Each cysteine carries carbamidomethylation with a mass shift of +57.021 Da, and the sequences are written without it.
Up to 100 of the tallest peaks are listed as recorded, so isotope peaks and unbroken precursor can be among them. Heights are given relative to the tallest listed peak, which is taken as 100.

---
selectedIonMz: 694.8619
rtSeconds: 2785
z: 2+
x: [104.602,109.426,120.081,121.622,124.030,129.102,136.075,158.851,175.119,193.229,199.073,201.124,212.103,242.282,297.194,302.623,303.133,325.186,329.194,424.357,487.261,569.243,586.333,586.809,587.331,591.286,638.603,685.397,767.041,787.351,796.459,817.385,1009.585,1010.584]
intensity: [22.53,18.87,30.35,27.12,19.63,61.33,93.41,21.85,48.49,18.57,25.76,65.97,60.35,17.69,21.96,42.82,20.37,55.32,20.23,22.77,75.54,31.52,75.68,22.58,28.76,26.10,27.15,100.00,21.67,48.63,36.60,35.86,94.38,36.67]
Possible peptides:
1. ESYPNIVVGTPGR, probability 0.99
Chemical formula: C61H97N17O20
Monoisotopic mass: 1387.7096 Da
Error: -0.2 ppm
Matched intensity: 52%
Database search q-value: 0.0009
Taxon: Aspergillus brasiliensis
Order not shown by the fragments: E1-Y3, P4-I6, G9-T10, P11-G12
Assigned peaks:
mz,ion
685.397,y7
1009.585,y10
136.075,immonium Y
586.333,y6
487.261,y5
212.103,int. PN
325.186,int. PNI
175.119,y1
1010.584,y10 iso1
587.331,y6 iso1
199.073,b2-H2O
329.194,y3

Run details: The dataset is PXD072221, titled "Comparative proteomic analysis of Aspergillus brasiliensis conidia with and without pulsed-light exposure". Derived from Aspergillus brasiliensis CBS 101740. Peptides were generated by digestion with trypsin. MS used: Q Exactive HF.